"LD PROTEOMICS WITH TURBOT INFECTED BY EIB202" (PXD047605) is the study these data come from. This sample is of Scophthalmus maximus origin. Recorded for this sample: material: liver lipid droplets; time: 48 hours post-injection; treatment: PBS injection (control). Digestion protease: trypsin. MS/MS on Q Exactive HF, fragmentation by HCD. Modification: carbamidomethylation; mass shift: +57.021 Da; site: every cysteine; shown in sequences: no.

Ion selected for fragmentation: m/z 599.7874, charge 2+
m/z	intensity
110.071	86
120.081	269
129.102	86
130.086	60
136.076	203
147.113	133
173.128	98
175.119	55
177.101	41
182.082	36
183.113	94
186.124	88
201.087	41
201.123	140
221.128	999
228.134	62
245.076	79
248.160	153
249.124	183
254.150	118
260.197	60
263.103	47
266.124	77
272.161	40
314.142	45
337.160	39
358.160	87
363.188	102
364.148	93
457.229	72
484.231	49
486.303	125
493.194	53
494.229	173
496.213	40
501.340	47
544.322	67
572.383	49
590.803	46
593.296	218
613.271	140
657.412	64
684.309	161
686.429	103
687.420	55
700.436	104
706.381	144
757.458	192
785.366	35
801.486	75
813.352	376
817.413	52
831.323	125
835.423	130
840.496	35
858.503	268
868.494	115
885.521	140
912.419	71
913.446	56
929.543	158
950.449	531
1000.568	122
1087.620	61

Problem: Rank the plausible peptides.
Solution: TFDEIVMDTK
How sure: 0.99
Not ruled out: nothing close

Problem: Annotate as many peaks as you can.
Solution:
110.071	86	?
120.081	269	imm. F
129.102	86	y1-H2O
130.086	60	y1-NH3
136.076	203	?
147.113	133	y1
173.128	98	?
175.119	55	?
177.101	41	?
182.082	36	?
183.113	94	?
186.124	88	?
201.087	41	?
201.123	140	?
221.128	999	a2
228.134	62	?
245.076	79	internal-DE
248.160	153	y2
249.124	183	b2
254.150	118	?
260.197	60	?
263.103	47	internal-FD
266.124	77	?
272.161	40	?
314.142	45	?
337.160	39	?
358.160	87	internal-DEI
363.188	102	y3
364.148	93	b3
457.229	72	internal-DEIV
484.231	49	?
486.303	125	?
493.194	53	b4
494.229	173	y4
496.213	40	?
501.340	47	?
544.322	67	?
572.383	49	?
590.803	46	?
593.296	218	y5
613.271	140	?
657.412	64	?
684.309	161	?
686.429	103	?
687.420	55	?
700.436	104	?
706.381	144	y6
757.458	192	?
785.366	35	?
801.486	75	?
813.352	376	?
817.413	52	y7-H2O
831.323	125	?
835.423	130	y7
840.496	35	?
858.503	268	?
868.494	115	?
885.521	140	?
912.419	71	?
913.446	56	?
929.543	158	?
950.449	531	y8
1000.568	122	?
1087.620	61	?

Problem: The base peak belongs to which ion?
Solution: m/z 221.128 is identified as a2, representing the first 2 residues (TF), charge 1+, minus CO.